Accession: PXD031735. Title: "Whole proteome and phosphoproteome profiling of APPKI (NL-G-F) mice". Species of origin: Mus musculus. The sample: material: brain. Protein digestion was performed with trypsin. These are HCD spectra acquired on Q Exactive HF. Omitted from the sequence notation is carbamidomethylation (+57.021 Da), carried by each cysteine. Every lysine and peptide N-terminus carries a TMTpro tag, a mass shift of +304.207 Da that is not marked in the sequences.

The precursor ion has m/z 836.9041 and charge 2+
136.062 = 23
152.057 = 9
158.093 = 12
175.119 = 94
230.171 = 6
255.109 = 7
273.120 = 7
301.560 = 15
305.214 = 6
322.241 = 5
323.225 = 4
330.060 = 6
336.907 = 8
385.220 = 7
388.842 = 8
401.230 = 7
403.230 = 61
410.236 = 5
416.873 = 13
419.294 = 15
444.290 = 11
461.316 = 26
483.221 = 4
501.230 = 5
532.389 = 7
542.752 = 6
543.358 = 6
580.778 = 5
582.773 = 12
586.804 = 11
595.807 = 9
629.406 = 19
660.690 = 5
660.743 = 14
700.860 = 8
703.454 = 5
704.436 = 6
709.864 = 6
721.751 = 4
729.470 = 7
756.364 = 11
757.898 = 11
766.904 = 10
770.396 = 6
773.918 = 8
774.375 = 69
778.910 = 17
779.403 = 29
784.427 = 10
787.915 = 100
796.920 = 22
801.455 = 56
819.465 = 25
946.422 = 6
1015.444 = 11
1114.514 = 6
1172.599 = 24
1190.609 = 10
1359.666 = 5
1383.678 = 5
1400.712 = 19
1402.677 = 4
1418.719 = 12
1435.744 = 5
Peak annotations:
  175.119 y(1) +R
  403.230 y(3) +LD
  774.375 y(7)
  946.422 y(9) +GD
  461.316 b(1) +R
  158.093 y(1)-NH3
  273.120 y(2)-NH3
  385.220 y(3)-H2O
  501.230 y(4)-NH3
  756.364 y(7)-H2O
  1015.444 y(10)-H3PO4
  1114.514 y(11)-H3PO4
  543.358 b(2)-NH3
  629.406 b(3)-H3PO4
  801.455 b(5)-H3PO4
  1172.599 b(9)-H3PO4
  586.804 b(9)-H3PO4++
  1400.712 b(11)-H3PO4
  700.860 b(11)-H3PO4++
  532.389 a(2)
  787.915 precursor-H3PO4++
  305.214 tag ion
Candidates, best first: {"RVS[+79.9663]GDGAQDLDR": "99%"}
Modified residues: phosphorylation on S3
Elemental formula: C58[13C]7H111N20[15N]2O27P
Matched intensity: 58%
Bond coverage: 5 of 11
Taxon: Mus musculus
Precursor neutral mass: 1671.794 Da